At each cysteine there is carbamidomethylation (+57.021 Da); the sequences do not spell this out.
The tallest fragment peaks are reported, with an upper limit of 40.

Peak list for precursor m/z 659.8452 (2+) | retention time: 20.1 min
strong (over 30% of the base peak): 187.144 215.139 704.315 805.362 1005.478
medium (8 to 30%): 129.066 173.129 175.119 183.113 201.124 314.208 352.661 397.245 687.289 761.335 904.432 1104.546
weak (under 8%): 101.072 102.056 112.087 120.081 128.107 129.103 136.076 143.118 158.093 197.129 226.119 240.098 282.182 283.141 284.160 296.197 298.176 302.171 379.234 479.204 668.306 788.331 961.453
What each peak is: 175.119 -> y1+; 479.204 -> y4+; 704.315 -> y6+; 352.661 -> y6++; 805.362 -> y7+; 904.432 -> y8+; 1005.478 -> y9+; 1104.546 -> y10+; 215.139 -> b2+; 314.208 -> b3+; 158.093 -> y1-NH3+; 687.289 -> y6-NH3+; 788.331 -> y7-NH3+; 197.129 -> b2-H2O+; 296.197 -> b3-H2O+; 397.245 -> b4-H2O+; 187.144 -> a2+; 173.129 -> int VT-CO; 183.113 -> int VT-H2O; 201.124 -> int VT; 226.119 -> int PQ; 283.141 -> int PQG; 284.160 -> int TVT-H2O; 298.176 -> int VTP; 302.171 -> int TVT; 101.072 -> imm(Q); 112.087 -> imm(R-NH3)
Possible peptides:
- TLVTVTPQGSCR (confidence 99%)
Modifications: only the fixed ones
Error: +3.6 ppm
Matched intensity: 87%
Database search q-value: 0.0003
Protein: Cartilage intermediate layer protein 2 (Cilp2, D3Z7H8)
Residues: 1014-1025
Taxon: Mus musculus
Order not fixed by the main ion series: T1-L2, P7-Q8, G9-C11

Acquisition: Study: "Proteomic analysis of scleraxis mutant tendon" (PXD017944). Sample from Mus musculus. Recorded for this sample: material: plantaris tendon; genotype: wild type; treatment: mechanical overload; time: 14 days overload; extract: 4 M guanidine-HCl soluble fraction. Digestion: trypsin. MS instrument: Q Exactive.